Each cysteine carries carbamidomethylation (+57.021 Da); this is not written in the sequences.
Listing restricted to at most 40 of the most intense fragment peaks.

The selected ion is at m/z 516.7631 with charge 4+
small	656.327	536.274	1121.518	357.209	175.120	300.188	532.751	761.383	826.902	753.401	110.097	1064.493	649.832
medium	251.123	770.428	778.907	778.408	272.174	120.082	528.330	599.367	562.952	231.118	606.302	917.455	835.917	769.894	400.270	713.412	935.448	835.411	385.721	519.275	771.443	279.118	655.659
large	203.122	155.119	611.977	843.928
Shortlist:
* VMFMTRPTSNEGNAQKPR 99%
Mods: none
Elemental formula: C86H142N28O27S2
Backbone bonds with an ion: 12 of 17
Source protein: Neuronal acetylcholine receptor subunit alpha-3 (CHRNA3, P32297)
Species: Homo sapiens
Measured neutral mass: 2063.023 Da
Identified fragments: 120.082 is imm. F; 175.120 is y1; 203.122 is a2; 231.118 is b2; 251.123 is internal MF-CO; 272.174 is y2; 279.118 is internal MF; 300.188 is y5++; 357.209 is y6++; 385.721 is y7++; 400.270 is y3; 519.275 is y14+++; 528.330 is y4; 562.952 is y15+++; 599.367 is y5; 611.977 is y16+++; 649.832 is y12++; 655.659 is y17+++; 713.412 is y6; 753.401 is y7-NH3; 769.894 is y14-NH3++; 770.428 is y7; 778.408 is y14++; 778.907 is y14++ isotope; 835.411 is y15-NH3++; 835.917 is y15-NH3++ isotope; 843.928 is y15++; 917.455 is y16++

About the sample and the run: The sample was sourced from Homo sapiens. Enzyme used for proteolysis: trypsin. Fragmentation type: HCD.